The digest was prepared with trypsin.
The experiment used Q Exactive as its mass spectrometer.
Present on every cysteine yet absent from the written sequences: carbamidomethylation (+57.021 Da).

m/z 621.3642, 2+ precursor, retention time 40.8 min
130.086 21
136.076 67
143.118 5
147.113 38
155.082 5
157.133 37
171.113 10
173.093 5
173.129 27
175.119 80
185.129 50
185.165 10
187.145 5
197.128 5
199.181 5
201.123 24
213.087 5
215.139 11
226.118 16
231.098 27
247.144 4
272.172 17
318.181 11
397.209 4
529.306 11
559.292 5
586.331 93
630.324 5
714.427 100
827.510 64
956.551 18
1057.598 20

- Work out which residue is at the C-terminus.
  Arginine, R.

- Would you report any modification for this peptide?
  No, none.

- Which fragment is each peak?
  * 175.119 = y1
* 272.172 = y2
* 586.331 = y5
* 714.427 = y6
* 827.510 = y7
* 956.551 = y8
* 1057.598 = y9
* 529.306 = y9^2
* 185.129 = b2
* 397.209 = b4-18
* 157.133 = a2
* 155.082 = int AT-18
* 173.093 = int AT
* 173.129 = int SL-28
* 201.123 = int SL
* 213.087 = int TE-18
* 231.098 = int TE

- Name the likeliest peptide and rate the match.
  LATELKSLNPR
Estimated probability: 99%

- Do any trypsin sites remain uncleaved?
  The chain stayed uncut after K6, which makes 1.

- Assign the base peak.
  At m/z 714.427 the ion is y6, which denotes the last 6 residues (KSLNPR), charge 1+.

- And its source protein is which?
  Myeloperoxidase (MPO, P05164), residues 426 to 436.

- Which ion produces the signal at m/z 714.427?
  The ion observed at m/z 714.427 is y6. It represents the last 6 residues (KSLNPR), charge 1+.